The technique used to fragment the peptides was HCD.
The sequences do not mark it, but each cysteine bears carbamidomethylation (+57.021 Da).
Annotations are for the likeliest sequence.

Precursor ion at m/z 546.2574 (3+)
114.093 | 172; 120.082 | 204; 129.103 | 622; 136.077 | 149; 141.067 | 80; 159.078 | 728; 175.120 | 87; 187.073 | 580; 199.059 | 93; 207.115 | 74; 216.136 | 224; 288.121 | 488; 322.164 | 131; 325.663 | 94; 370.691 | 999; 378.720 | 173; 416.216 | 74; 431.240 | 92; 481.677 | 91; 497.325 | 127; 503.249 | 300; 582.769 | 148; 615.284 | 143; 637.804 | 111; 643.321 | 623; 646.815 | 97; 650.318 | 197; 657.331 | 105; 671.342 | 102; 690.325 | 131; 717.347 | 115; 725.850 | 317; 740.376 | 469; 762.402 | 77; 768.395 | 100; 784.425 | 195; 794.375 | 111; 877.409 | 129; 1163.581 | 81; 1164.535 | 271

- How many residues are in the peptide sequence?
  17 residues long.

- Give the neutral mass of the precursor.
  Taking the proton mass 1.00728 off the m/z and then multiplying by 3 gives 1635.750 Da.

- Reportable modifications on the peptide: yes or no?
  No reportable modification.

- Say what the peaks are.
  288.121: y3 +PGD
416.216: y4 +K
503.249: y5 +S
650.318: y6 +F
325.663: y6(2+)
794.375: y8 +GS
1164.535: y12
582.769: y12(2+)
646.815: y13(2+) +K
690.325: y14(2+) +S
725.850: y15(2+) +A
187.073: b2 +DA
657.331: b7
637.804: y13-H2O(2+)
159.078: a2
216.136: internal SK
120.082: F immonium

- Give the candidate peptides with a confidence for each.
  DAASKPSGEGSFSKPGD (99%)